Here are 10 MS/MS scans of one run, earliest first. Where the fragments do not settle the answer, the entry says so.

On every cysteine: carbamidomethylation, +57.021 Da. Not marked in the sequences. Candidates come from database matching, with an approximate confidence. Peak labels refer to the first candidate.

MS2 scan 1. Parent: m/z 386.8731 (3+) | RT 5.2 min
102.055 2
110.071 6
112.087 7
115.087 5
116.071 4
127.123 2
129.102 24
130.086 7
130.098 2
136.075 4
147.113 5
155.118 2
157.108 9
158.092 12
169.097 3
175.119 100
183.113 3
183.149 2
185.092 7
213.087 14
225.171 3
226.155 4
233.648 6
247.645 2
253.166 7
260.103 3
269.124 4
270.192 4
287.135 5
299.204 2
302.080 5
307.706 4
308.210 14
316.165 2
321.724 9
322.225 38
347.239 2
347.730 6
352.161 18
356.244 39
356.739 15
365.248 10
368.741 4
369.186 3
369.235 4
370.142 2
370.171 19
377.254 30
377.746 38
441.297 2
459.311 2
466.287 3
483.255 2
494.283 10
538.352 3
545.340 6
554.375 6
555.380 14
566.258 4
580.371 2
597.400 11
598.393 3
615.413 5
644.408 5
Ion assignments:
y1 +K: 147.113
y5: 566.258
b2 +IR: 270.192
b4 +SH: 494.283
b4^2: 247.645
y1-H2O: 129.102
y1-NH3: 130.086
b2-NH3: 253.166
a4: 466.287
Imm-H: 110.071
Imm-R-NH3: 112.087
Best match: IRSHVATCSK (good, 90%)
Modifications: only the fixed ones
Intensity explained: 13%
Source protein: E3 ubiquitin-protein ligase RNF114 (RNF114, Q9Y508)
Species: Homo sapiens
Measured neutral mass: 1157.597 Da

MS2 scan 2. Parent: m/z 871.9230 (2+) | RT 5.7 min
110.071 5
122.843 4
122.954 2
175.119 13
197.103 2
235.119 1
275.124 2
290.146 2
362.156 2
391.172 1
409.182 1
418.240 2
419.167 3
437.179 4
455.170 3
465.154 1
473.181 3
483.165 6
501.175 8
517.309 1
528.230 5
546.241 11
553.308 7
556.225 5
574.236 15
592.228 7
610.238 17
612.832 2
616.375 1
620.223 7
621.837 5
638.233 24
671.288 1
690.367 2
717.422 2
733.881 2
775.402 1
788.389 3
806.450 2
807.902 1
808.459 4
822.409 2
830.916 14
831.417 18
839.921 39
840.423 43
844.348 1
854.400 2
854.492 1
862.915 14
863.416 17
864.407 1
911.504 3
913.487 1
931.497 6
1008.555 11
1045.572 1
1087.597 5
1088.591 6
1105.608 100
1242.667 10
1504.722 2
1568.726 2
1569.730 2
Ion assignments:
y1 +R: 175.119
y2 +D: 290.146
y3 +K: 418.240
y4 +V: 517.309
y5 +V: 616.375
y6 +T: 717.422
y8 +GH: 911.504
y9 +P: 1008.555
y10 +P: 1105.608
y10^2: 553.308
y11 +H: 1242.667
y11^2: 621.837
y12^2 +H: 690.367
y13^2 +S: 733.881
b4: 501.175
b5 +H: 638.233
b14: 1568.726
y10-H2O: 1087.597
y10-NH3: 1088.591
y11-H2O^2: 612.832
b4-CH4SO: 437.179
b4-H2O: 483.165
b5-CH4SO: 574.236
b5-H2O: 620.223
b6-CH4SO: 671.288
b14-CH4SO: 1504.722
a4: 473.181
a5: 610.238
p-CH4SO^2: 839.921
p-H2O^2: 862.915
HP internal: 235.119
HH internal: 275.124
SHH internal: 362.156
Imm-H: 110.071
p-CH4SO^2+i: 840.423
p-H2O^2+i: 863.416
b14+i: 1569.730
Best match: EM(+15.99)SHHPPGHTVVKDR (firm, 99%)
Modifications: oxidation on M2
Intensity explained: 79%
Source protein: Sarcoplasmic reticulum histidine-rich calcium-binding protein (HRC, P23327)
Species: Homo sapiens
Measured neutral mass: 1741.831 Da

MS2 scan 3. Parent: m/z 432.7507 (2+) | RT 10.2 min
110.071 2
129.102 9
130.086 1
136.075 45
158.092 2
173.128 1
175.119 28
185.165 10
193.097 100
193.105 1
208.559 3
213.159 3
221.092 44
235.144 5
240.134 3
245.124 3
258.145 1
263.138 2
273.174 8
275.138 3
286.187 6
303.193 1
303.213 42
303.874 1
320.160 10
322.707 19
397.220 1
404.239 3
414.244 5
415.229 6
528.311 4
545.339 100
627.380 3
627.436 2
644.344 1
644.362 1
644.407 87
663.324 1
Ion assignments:
y1 +R: 175.119
y2 +K: 303.213
y4 +IE: 545.339
y4^2: 273.174
y5 +V: 644.407
y5^2: 322.707
y6^2 +Y: 404.239
b2 +GY: 221.092
b3 +V: 320.160
y1-NH3: 158.092
y2-NH3: 286.187
y3-H2O: 414.244
y4-NH3: 528.311
y5-NH3: 627.380
b4-H2O: 415.229
a2: 193.097
VI-CO internal: 185.165
VI internal: 213.159
YV-CO internal: 235.144
EK-H2O internal: 240.134
EK internal: 258.145
YV internal: 263.138
Imm-Y: 136.075
Best match: GYVIEKR (tentative, 45%); else GYVLEKR (tentative, 45%)
Measured neutral mass: 863.487 Da

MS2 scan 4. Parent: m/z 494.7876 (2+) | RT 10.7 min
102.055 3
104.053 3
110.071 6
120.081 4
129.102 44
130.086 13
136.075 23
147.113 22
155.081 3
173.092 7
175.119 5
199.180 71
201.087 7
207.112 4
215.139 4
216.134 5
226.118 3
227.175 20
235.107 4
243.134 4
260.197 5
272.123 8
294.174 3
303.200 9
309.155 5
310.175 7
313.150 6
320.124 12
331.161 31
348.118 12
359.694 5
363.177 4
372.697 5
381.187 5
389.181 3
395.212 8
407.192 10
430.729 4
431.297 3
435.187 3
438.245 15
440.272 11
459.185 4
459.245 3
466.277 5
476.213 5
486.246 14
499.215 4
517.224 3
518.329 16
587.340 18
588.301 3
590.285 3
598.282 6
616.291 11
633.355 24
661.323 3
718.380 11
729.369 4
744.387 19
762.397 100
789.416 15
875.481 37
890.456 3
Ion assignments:
y1 +K: 147.113
y3 +GV: 303.200
y4 +K: 431.297
y5 +S: 518.329
y6 +D: 633.355
y7 +E: 762.397
y8 +L: 875.481
y8^2: 438.245
b2 +LL: 227.175
y1-H2O: 129.102
y1-NH3: 130.086
y7-H2O: 744.387
y7-H2O^2: 372.697
a2: 199.180
LE-CO internal: 215.139
SK internal: 216.134
LE internal: 243.134
DSK-H2O internal: 313.150
DSK internal: 331.161
Imm-E: 102.055
Best match: LLEDSKGVK (firm, 99%)
Modifications: none
Intensity explained: 61%
Source protein: Dystrophin (DMD, P11532)
Species: Homo sapiens
Measured neutral mass: 987.561 Da

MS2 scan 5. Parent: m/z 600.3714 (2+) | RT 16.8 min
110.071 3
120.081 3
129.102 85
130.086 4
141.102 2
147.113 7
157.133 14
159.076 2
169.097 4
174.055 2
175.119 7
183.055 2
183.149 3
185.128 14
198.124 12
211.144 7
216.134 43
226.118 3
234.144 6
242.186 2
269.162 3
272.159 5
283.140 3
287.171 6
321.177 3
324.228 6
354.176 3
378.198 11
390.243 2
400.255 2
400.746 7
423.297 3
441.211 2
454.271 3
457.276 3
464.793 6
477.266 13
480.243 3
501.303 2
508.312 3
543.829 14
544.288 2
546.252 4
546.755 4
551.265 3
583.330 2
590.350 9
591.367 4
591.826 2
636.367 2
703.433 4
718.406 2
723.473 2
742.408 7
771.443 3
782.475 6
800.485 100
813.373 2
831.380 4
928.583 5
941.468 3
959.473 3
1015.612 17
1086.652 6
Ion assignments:
y1 +K: 147.113
y2 +S: 234.144
y3 +S: 321.177
y4 +G: 378.198
y5 +V: 477.266
y6 +I: 590.350
y7 +I: 703.433
y8 +P: 800.485
y8^2: 400.746
y9 +K: 928.583
y9^2: 464.793
y10 +S: 1015.612
y10^2: 508.312
y11 +A: 1086.652
y11^2: 543.829
b2 +IA: 185.128
b3 +S: 272.159
b4 +K: 400.255
b7 +PII: 723.473
y1-H2O: 129.102
y1-NH3: 130.086
y2-H2O: 216.134
y8-H2O: 782.475
a2: 157.133
p-H2O^2: 591.367
AS internal: 159.076
PI-CO internal: 183.149
PI internal: 211.144
ASK-H2O internal: 269.162
ASK internal: 287.171
PII internal: 324.228
PIIV internal: 423.297
Best match: IASKPIIVGSSK (firm, 99%)
Modifications: none
Intensity explained: 80%
Source protein: Phosphatidylinositol-3,5-bisphosphate 3-phosphatase MTMR6 (MTMR6, Q9Y217)
Species: Homo sapiens
Measured neutral mass: 1198.728 Da

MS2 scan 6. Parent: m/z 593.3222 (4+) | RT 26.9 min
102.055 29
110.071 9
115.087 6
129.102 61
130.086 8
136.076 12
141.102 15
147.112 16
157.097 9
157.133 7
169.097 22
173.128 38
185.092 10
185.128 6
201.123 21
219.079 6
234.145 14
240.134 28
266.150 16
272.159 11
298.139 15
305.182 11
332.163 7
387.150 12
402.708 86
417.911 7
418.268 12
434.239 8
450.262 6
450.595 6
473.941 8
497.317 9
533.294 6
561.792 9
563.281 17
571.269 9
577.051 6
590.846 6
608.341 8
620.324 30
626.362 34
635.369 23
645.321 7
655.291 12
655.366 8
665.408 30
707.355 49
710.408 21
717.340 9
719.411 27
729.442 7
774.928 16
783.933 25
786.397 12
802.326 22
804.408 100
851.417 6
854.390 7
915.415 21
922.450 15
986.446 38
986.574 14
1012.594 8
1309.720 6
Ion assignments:
y1 +K: 147.112
y2 +S: 234.145
y3 +A: 305.182
y4 +L: 418.268
y5 +D: 533.294
y6 +S: 620.324
y7 +S: 707.355
y8 +P: 804.408
y8^2: 402.708
b12^2: 635.369
b14^2 +PA: 719.411
b15^2 +E: 783.933
y1-H2O: 129.102
y1-NH3: 130.086
y4-NH3^2: 201.123
y8-H2O: 786.397
b2-H2O: 240.134
b3-NH3: 298.139
b6-H2O: 608.341
b9-H2O: 986.574
b11-H2O^2: 590.846
b14-H2O^2: 710.408
b15-H2O^2: 774.928
a1: 102.055
PA-CO internal: 141.102
PS-CO internal: 157.097
LA-CO internal: 157.133
PA internal: 169.097
PS internal: 185.092
LA internal: 185.128
PPA internal: 266.150
LAS internal: 272.159
PSSD internal: 387.150
PPAPA internal: 434.239
PPAPAE internal: 563.281
PSSDLA internal: 571.269
Imm-H: 110.071
Best match: EKGPTLLKHPPAPAEPSSDLASK (firm, 99%)
Modifications: none
Intensity explained: 69%
Source protein: Ribosome-binding protein 1 (RRBP1, Q9P2E9)
Species: Homo sapiens
Measured neutral mass: 2369.260 Da

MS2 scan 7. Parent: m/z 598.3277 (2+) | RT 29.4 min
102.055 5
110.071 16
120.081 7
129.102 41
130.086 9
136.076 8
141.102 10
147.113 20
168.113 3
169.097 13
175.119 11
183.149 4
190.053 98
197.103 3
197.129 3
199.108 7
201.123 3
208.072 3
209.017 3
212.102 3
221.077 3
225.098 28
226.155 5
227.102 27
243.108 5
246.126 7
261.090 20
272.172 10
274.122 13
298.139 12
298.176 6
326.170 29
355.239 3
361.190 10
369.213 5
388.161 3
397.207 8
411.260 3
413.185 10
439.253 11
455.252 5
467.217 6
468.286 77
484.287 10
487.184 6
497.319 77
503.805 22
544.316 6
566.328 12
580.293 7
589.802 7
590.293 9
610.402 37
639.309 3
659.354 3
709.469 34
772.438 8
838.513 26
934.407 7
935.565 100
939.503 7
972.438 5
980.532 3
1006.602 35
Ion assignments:
y1 +R: 175.119
y2 +P: 272.172
y4 +PK: 497.319
y5 +L: 610.402
y6 +V: 709.469
y6^2: 355.239
y7 +E: 838.513
y8 +P: 935.565
y8^2: 468.286
y9 +A: 1006.602
y9^2: 503.805
b1 +(+42.01)-M(+15.99): 190.053
b2 +A: 261.090
b4 +PE: 487.184
p-CH4SO^2: 566.328
AP-CO internal: 141.102
AP internal: 169.097
PE-CO internal: 199.108
PK internal: 226.155
PE internal: 227.102
APE internal: 298.139
PEV internal: 326.170
APEV internal: 397.207
PEVL internal: 439.253
Imm-E: 102.055
Best match: (+42.01)-M(+15.99)APEVLPKPR (firm, 99%)
Modifications: acetylation on the N-terminus and oxidation on M1
Intensity explained: 70%
Source protein: Cytochrome c oxidase subunit 6C (COX6C, P09669)
Species: Homo sapiens
Measured neutral mass: 1194.641 Da

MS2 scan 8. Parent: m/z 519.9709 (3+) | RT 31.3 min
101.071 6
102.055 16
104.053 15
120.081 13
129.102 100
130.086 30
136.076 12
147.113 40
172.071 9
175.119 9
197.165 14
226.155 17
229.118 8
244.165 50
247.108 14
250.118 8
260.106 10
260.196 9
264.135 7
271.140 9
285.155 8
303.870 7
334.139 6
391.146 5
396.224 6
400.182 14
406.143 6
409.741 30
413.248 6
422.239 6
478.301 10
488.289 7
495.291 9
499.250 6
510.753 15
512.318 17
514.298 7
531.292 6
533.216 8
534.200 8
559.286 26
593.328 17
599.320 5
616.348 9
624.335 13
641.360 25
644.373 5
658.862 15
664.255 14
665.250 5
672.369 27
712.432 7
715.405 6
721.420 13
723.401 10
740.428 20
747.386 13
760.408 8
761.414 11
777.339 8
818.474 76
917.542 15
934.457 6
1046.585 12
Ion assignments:
y1 +K: 147.113
y2 +I: 260.196
y4 +AF: 478.301
y5 +D: 593.328
y6 +K: 721.420
y7 +P: 818.474
y7^2: 409.741
y8 +V: 917.542
y9 +E: 1046.585
y12^2 +GNV: 658.862
y13^2 +I: 715.405
b4: 413.248
b5 +V: 512.318
b6 +E: 641.360
b7 +V: 740.428
y1-H2O: 129.102
y1-NH3: 130.086
b4-NH3: 396.224
b5-NH3: 495.291
b6-NH3: 624.335
b7-NH3: 723.401
a7: 712.432
p-NH3^3: 514.298
GN internal: 172.071
PK internal: 226.155
VE internal: 229.118
GNV internal: 271.140
IGN internal: 285.155
DAF internal: 334.139
GNVE internal: 400.182
PKDAF internal: 559.286
PKDAFI internal: 672.369
Imm-E: 102.055
Imm-F: 120.081
Best match: KIGNVEVPKDAFIK (firm, 99%)
Modifications: none
Intensity explained: 68%
Source protein: Translation factor GUF1, mitochondrial (GUF1, Q8N442)
Species: Homo sapiens
Measured neutral mass: 1556.891 Da

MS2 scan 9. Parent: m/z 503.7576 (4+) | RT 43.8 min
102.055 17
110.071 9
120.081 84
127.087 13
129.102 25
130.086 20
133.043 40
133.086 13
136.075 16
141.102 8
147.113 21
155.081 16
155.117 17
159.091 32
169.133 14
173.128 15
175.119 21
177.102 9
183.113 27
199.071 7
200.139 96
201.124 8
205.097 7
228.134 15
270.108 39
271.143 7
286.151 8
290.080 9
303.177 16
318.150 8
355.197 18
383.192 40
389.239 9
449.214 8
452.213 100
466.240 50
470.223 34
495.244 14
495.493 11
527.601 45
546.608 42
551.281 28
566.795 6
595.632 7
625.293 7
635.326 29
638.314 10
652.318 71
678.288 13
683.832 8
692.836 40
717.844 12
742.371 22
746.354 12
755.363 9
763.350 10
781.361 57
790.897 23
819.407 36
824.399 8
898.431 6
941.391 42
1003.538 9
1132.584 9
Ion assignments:
y1 +K: 147.113
y3 +LE: 389.239
y8: 1003.538
y9 +E: 1132.584
y9^2: 566.795
y10^2 +H: 635.326
y11^2 +D: 692.836
y12^2 +V: 742.371
y13^2 +P: 790.897
y13^3: 527.601
y14^2 +G: 819.407
y14^3: 546.608
y15^3 +F: 595.632
b2 +NL: 228.134
y1-H2O: 129.102
y1-NH3: 130.086
y11-H2O^2: 683.832
a2: 200.139
PVDH internal: 449.214
Imm-E: 102.055
Imm-H: 110.071
Imm-F: 120.081
Best match: NLFGPVDHEELTRDLEK (firm, 99%)
Modifications: none
Intensity explained: 39%
Source protein: Cyclin-dependent kinase inhibitor 1B (CDKN1B, P46527)
Species: Homo sapiens
Measured neutral mass: 2011.001 Da

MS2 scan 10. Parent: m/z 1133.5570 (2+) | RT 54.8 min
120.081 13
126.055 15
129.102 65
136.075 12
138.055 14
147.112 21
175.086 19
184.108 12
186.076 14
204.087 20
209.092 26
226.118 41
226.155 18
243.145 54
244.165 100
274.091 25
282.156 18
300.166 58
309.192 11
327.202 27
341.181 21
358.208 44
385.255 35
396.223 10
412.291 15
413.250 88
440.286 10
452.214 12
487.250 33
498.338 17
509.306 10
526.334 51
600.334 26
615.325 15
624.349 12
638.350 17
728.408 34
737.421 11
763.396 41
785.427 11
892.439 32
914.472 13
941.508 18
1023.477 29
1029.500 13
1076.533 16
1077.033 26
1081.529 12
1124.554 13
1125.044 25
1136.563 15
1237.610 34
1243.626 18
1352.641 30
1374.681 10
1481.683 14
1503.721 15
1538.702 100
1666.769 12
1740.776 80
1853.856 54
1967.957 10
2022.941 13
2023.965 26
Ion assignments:
y1 +K: 147.112
y2 +P: 244.165
y3 +N: 358.208
y4 +E: 487.250
y5 +L: 600.334
y6 +Y: 763.396
y7 +E: 892.439
y8 +M: 1023.477
y9 +L: 1136.563
y10 +T: 1237.610
y11 +D: 1352.641
y12 +E: 1481.683
y13 +G: 1538.702
y14 +W(+15.99): 1740.776
y15 +I: 1853.856
y17 +GI: 2023.965
y18^2 +K: 1076.533
b2 +NK: 243.145
b3 +G: 300.166
b4 +I: 413.250
b5 +I: 526.334
b6 +W(+15.99): 728.408
b7 +G: 785.427
b8 +E: 914.472
b9 +D: 1029.500
b11 +TL: 1243.626
b12 +M: 1374.681
b13 +E: 1503.721
b14 +Y: 1666.769
b17 +LEN: 2022.941
y1-H2O: 129.102
y2-H2O: 226.155
y3-NH3: 341.181
b2-NH3: 226.118
b3-H2O: 282.156
b4-NH3: 396.223
b5-NH3: 509.306
a4: 385.255
a5: 498.338
p-H2O^2: 1124.554
p-NH3^2: 1125.044
KGII internal: 412.291
Imm-Y: 136.075
y18^2+i: 1077.033
Best match: NKGIIW(+15.99)GEDTLMEYLENPK (firm, 99%)
Modifications: oxidation on W6
Intensity explained: 82%
Source protein: Cytochrome c (CYCS, P99999)
Species: Homo sapiens
Measured neutral mass: 2265.099 Da

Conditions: Taxon: Homo sapiens. Conditions of this sample: material: right atrium biopsy; clinical group: mitral valve regurgitation; fraction: 9. The digest was prepared with trypsin. Fragmentation: HCD; instrument: Q Exactive.